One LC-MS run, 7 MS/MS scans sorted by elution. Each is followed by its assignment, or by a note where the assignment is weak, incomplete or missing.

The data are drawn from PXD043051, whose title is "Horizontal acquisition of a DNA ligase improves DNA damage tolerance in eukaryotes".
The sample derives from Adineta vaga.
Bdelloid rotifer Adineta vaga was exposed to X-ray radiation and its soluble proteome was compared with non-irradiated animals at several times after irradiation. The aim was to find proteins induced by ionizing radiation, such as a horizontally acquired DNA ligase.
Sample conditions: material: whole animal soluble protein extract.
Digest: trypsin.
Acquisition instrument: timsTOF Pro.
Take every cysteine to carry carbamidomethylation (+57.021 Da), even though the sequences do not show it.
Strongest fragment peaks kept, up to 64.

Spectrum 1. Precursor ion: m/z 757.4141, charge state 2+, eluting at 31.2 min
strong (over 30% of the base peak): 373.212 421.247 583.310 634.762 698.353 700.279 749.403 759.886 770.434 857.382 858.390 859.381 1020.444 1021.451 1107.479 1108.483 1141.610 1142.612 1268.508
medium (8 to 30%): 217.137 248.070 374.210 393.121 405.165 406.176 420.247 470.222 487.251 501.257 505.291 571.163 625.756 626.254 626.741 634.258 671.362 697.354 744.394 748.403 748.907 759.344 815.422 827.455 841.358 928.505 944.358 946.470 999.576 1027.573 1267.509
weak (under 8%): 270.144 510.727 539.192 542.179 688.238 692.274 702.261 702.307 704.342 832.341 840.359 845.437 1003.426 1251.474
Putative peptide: RLACGIVGTVNPEK
Confidence: 0.99
Molecular formula: C64H112N20O20S | Cleavages seen: 7 of 13 | Neutral mass: 1512.814 Da
Fragment assignments: y(3) = 373.212; y(4)-NH3 = 470.222; y(4) = 487.251; b(4) = 501.257; b(10)-H2O²⁺ = 505.291; b(6) = 671.362; y(7) = 744.394; parent-H2O²⁺ = 748.403; parent-NH3²⁺ = 748.907; parent-NH3²⁺ isotope = 749.403; b(7) = 770.434; b(8) = 827.455; b(9) = 928.505; a(10) = 999.576; b(10) = 1027.573; b(11) = 1141.610; b(11) isotope = 1142.612

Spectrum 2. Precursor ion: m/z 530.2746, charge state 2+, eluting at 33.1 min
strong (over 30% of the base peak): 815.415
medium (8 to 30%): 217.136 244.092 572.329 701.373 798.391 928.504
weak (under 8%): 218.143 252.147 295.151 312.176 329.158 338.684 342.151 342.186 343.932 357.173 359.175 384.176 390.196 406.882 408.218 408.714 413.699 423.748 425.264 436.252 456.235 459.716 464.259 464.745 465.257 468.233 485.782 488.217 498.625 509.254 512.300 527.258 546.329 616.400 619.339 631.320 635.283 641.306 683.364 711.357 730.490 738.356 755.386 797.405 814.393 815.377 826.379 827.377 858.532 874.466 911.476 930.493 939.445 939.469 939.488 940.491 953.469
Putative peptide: MINEFLHR
Confidence: 0.99
Molecular formula: C47H74N14O12S | Cleavages seen: 6 of 7 | Neutral mass: 1058.535 Da
Fragment assignments: a(2) = 217.136; internal NE = 244.092; y(2)-NH3 = 295.151; y(2) = 312.176; b(3)-NH3 = 342.151; y(5)-H2O²⁺ = 342.186; b(3) = 359.175; y(6)²⁺ = 408.218; y(3) = 425.264; y(7)-NH3²⁺ = 456.235; y(7)²⁺ = 464.745; b(4) = 488.217; internal EFLH = 527.258; y(4) = 572.329; b(5) = 635.283; y(5)-H2O = 683.364; y(5) = 701.373; y(6)-H2O = 797.405; y(6)-NH3 = 798.391; y(6) = 815.415; y(7)-NH3 = 911.476; y(7) = 928.504

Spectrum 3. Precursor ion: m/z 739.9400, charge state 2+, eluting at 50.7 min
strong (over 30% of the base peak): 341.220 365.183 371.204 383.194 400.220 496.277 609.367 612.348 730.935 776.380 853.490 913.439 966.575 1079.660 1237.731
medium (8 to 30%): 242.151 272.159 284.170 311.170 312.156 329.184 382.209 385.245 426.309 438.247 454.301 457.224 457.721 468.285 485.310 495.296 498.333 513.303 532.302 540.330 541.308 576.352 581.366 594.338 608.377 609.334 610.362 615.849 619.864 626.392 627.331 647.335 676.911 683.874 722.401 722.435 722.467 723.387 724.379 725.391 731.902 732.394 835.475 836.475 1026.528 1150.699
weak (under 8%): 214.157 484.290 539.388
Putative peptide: QISAILIQAGISHK
Confidence: 0.99
Molecular formula: C66H115N19O19 | Cleavages seen: 10 of 13 | Neutral mass: 1477.865 Da
Fragment assignments: a(2) = 214.157; b(2) = 242.151; internal ISA = 272.159; y(2) = 284.170; b(3)-H2O = 311.170; b(3)-NH3 = 312.156; b(3) = 329.184; y(3) = 371.204; b(4)-H2O = 382.209; b(4)-NH3 = 383.194; internal ISAI = 385.245; b(4) = 400.220; y(4) = 484.290; a(5) = 485.310; b(5)-H2O = 495.296; b(5)-NH3 = 496.277; b(5) = 513.303; y(10)²⁺ = 540.330; y(5) = 541.308; y(6)-H2O = 594.338; b(6)-H2O = 608.377; b(6)-NH3 = 609.367; y(12)-H2O²⁺ = 610.362; y(6) = 612.348; b(6) = 626.392; y(7)-H2O = 722.401; y(7)-NH3 = 723.387; parent-H2O²⁺ = 730.935; y(8)-H2O = 835.475; y(8)-NH3 = 836.475; y(8) = 853.490; y(9) = 966.575; y(10) = 1079.660; y(11) = 1150.699; y(12) = 1237.731

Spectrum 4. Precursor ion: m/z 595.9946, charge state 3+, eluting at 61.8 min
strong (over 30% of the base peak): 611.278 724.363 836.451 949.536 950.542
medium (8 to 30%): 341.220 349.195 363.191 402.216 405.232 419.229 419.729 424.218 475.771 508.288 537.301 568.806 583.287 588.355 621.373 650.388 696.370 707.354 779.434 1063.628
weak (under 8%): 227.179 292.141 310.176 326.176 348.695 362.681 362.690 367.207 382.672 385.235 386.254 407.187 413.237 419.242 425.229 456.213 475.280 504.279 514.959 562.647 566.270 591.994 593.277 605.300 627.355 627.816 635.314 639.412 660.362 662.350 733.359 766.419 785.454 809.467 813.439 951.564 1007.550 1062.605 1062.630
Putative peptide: TDKEHLIIGELLNYK
Confidence: 0.50
Competing matches: TDKEHIIIGELLNYK (0.50)
Neutral mass: 1784.962 Da
Fragment assignments (best match): y(2) = 310.176; internal LLN = 341.220; b(6)²⁺ = 362.681; y(3)-NH3 = 407.187; internal IIGE = 413.237; b(7)²⁺ = 419.229; y(3) = 424.218; b(4)-H2O = 456.213; y(8)²⁺ = 475.280; b(8)²⁺ = 475.771; b(9)²⁺ = 504.279; internal KEHL = 508.288; y(4) = 537.301; b(10)²⁺ = 568.806; a(5) = 583.287; y(10)²⁺ = 588.355; b(5)-H2O = 593.277; b(5) = 611.278; y(5) = 650.388; a(6) = 696.370; b(6) = 724.363; y(6) = 779.434; y(13)²⁺ = 785.454; y(7) = 836.451; y(8) = 949.536; b(8) = 950.542; b(9) = 1007.550; y(9) = 1062.630

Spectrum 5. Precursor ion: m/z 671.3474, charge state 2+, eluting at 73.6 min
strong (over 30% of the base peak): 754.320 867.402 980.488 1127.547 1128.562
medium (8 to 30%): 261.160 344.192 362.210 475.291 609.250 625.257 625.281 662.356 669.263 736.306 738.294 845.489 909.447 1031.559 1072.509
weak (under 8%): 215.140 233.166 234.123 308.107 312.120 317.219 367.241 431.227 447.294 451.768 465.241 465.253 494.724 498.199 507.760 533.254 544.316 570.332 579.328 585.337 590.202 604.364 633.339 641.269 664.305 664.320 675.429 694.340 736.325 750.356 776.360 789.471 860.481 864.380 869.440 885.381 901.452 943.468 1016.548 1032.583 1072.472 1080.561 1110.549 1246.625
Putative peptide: TLFIIECFNGK
Confidence: 0.99
Molecular formula: C62H96N14O17S | Cleavages seen: 6 of 10 | Neutral mass: 1340.680 Da
Fragment assignments: b(2) = 215.140; internal LF-CO = 233.166; internal LF = 261.160; internal CF = 308.107; b(3)-H2O = 344.192; b(3) = 362.210; a(4) = 447.294; y(4) = 465.241; b(4) = 475.291; y(5) = 625.281; y(6)-H2O = 736.306; y(6) = 754.320; y(7) = 867.402; y(8) = 980.488; y(9) = 1127.547

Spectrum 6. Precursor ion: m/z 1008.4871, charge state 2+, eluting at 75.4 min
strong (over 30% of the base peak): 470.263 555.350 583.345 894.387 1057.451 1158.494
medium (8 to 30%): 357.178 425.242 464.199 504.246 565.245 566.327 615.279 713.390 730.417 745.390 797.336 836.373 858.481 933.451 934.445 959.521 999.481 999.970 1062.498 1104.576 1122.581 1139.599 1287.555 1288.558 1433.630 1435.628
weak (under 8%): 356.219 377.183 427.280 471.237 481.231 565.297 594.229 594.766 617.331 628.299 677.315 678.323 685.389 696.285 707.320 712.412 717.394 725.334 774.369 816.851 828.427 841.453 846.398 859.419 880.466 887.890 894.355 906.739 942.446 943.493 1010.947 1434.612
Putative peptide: IIENIFQTYPTMTDDSK
Confidence: 0.99
Molecular formula: C89H138N20O31S | Cleavages seen: 11 of 16 | Neutral mass: 2014.960 Da
Fragment assignments: b(3) = 356.219; internal IEN = 357.178; internal FQT = 377.183; y(4) = 464.199; b(4) = 470.263; internal ENIF = 504.246; a(5) = 555.350; y(5) = 565.245; b(5)-NH3 = 566.327; b(5) = 583.345; y(6) = 696.285; b(6)-H2O = 712.412; b(6)-NH3 = 713.390; b(6) = 730.417; y(7) = 797.336; b(7)-NH3 = 841.453; b(7) = 858.481; y(8) = 894.387; b(8) = 959.521; parent-H2O²⁺ = 999.481; parent-NH3²⁺ = 999.970; y(9) = 1057.451; b(9)-H2O = 1104.576; b(9) = 1122.581; y(10) = 1158.494; y(12) = 1433.630

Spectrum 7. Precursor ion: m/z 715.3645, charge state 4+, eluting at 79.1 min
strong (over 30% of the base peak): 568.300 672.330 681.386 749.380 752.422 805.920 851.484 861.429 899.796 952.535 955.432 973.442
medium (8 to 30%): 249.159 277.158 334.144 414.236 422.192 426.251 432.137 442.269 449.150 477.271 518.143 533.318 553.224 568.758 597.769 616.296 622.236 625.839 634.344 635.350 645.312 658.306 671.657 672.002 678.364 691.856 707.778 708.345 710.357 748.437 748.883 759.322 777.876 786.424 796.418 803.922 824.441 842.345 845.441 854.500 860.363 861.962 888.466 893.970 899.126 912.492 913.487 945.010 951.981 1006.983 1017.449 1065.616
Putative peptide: YLDDDGDKITLLNDSDLTVALHFHK
Confidence: 0.99
Molecular formula: C127H196N32O43 | Cleavages seen: 14 of 24 | Neutral mass: 2857.429 Da
Fragment assignments: a(2) = 249.159; b(2) = 277.158; internal GDKI = 414.236; internal HFH = 422.192; y(7)²⁺ = 426.251; internal NDSD = 432.137; internal TLLN = 442.269; y(9)²⁺ = 533.318; y(4) = 568.300; b(10)²⁺ = 568.758; b(11)-H2O²⁺ = 616.296; b(5) = 622.236; y(11)-NH3²⁺ = 625.839; y(11)²⁺ = 634.344; y(5) = 681.386; y(12)²⁺ = 691.856; y(13)²⁺ = 748.883; y(6) = 752.422; y(14)-H2O²⁺ = 796.418; y(7) = 851.484; y(23)³⁺ = 861.429; y(15)²⁺ = 861.962; y(24)³⁺ = 899.126; y(16)²⁺ = 912.492; y(8) = 952.535; b(9)-H2O = 1017.449; y(9) = 1065.616